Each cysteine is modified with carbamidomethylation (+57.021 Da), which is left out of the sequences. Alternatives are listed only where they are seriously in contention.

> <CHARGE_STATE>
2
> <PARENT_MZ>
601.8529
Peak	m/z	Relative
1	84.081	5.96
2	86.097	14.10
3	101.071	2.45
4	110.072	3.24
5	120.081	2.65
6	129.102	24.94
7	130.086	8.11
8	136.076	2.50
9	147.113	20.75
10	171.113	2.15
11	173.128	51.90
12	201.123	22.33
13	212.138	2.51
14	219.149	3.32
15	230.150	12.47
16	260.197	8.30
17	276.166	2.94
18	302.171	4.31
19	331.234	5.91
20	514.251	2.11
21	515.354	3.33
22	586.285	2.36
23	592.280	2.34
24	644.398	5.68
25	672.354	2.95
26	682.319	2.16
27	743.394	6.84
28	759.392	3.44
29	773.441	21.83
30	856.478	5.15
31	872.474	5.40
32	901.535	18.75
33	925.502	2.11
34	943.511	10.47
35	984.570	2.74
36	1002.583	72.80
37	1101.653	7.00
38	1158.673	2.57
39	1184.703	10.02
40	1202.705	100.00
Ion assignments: y1 +K (147.113), y2 +I (260.197), y3 +A (331.234), y5 +AL (515.354), y6 +E (644.398), y7 +E (773.441), y8 +K (901.535), y9 +T (1002.583), y10 +V (1101.653), b2 +TV (201.123), b3 +T (302.171), b7 (759.392), b8 +L (872.474), b9 +A (943.511), y1-18 (129.102), y1-17 (130.086), y9-18 (984.570), b9-18 (925.502), a2 (173.128), precursor (1202.705), TK-18 internal (212.138), TK internal (230.150), imm. K-17 (84.081), imm. L/I (86.097)
Proposed sequence: TVTKEEALAIK, probability 99%
Modifications: none | Chemical formula: C53H95N13O18 | Monoisotopic mass: 1201.6918 Da | Precursor mass error: -0.5 ppm | Intensity explained: 89% | Bonds covered: 10 of 10 | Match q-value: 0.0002 | Order taken from the database: none

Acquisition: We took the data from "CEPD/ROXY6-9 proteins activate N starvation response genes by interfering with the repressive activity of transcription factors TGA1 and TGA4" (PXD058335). Taxonomy: Arabidopsis thaliana. Conditions of this sample: strain: Col-0; material: root; treatment: biotin 150 µM, 1 h; extract: streptavidin pull-down of biotinylated proteins. Digestion enzyme: trypsin. Instrument: Q Exactive HF. Processing: isotope clusters collapsed and converted to charge 1; other peaks left as measured.